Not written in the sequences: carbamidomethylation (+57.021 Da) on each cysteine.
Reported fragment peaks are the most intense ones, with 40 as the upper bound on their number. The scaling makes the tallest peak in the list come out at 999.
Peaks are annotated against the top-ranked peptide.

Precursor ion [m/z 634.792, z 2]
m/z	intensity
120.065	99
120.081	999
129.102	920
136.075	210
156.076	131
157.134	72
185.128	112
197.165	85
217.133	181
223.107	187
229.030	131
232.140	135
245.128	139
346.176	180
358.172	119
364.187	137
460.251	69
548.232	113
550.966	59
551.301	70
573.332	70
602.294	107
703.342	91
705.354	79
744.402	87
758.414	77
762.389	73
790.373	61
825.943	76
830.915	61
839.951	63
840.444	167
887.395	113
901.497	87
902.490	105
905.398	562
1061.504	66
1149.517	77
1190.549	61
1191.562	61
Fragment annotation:
  120.065 y1
  120.081 immonium F
  217.133 int. PF-28
  245.128 int. PF
  346.176 y3-18
  358.172 b3
  364.187 y3
  548.232 y5-18
  602.294 b5
  703.342 b6
  790.373 b7
  887.395 b8-18
  905.398 b8
  1149.517 b10
Peptide candidates:
#1 KNDPFTSDPFT, confident, 99%
PTMs: none | Molecular formula: C57H81N13O20 | Explained intensity: 47% | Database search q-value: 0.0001 | Protein match: Epidermal growth factor receptor substrate 15-like 1 (EPS15L1, Q9UBC2) | Stretches of unproven order: K1-D3, P4-F5, P9-F10

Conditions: Taxon: Homo sapiens. Conditions of this sample: material: frontal cortex; clinical group: Alzheimer's disease. The peptides come from proteins digested with Lys-N. MS2 spectra: HCD, acquired on Orbitrap Eclipse.